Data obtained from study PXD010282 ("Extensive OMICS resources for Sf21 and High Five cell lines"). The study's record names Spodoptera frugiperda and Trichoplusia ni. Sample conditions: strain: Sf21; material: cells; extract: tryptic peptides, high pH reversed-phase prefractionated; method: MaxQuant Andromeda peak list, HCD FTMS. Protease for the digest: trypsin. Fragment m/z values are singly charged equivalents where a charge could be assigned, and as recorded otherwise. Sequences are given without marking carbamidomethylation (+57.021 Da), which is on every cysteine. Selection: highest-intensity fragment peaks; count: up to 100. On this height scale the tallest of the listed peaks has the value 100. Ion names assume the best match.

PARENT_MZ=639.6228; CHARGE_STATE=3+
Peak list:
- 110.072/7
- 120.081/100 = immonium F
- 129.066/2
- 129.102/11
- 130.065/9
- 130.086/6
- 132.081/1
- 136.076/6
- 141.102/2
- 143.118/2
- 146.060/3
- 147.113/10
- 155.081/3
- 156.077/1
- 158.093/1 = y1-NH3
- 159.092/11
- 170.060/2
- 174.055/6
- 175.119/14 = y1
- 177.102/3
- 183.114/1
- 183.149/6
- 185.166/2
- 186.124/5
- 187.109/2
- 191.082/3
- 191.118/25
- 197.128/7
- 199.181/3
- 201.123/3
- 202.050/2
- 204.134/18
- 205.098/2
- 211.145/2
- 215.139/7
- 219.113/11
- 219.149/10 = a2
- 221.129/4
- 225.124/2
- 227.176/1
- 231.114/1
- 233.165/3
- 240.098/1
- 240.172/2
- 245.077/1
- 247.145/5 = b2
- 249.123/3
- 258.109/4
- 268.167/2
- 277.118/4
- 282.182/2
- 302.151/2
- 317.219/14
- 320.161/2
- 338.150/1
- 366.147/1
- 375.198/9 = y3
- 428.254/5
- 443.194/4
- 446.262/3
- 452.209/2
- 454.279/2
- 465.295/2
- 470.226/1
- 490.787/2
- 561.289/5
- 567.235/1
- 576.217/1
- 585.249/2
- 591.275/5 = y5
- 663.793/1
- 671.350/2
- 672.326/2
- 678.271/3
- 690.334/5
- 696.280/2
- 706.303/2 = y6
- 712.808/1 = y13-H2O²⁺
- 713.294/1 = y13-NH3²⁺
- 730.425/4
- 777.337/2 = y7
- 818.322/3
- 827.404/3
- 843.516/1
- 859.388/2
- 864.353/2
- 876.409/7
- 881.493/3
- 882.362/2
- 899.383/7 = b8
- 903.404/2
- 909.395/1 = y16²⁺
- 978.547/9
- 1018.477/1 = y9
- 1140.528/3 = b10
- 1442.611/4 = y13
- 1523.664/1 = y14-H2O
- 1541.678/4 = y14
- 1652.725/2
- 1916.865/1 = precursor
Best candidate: VFEVSLADLQADTDAER plus a calcium ion in place of two protons (+37.947 Da), site not determined
Estimated probability: 0.90
Alternatives: none close
Protein match: Small ribosomal subunit protein eS1 (Q95V35) | Residues: 66-82 | Observed mass: 1915.847 Da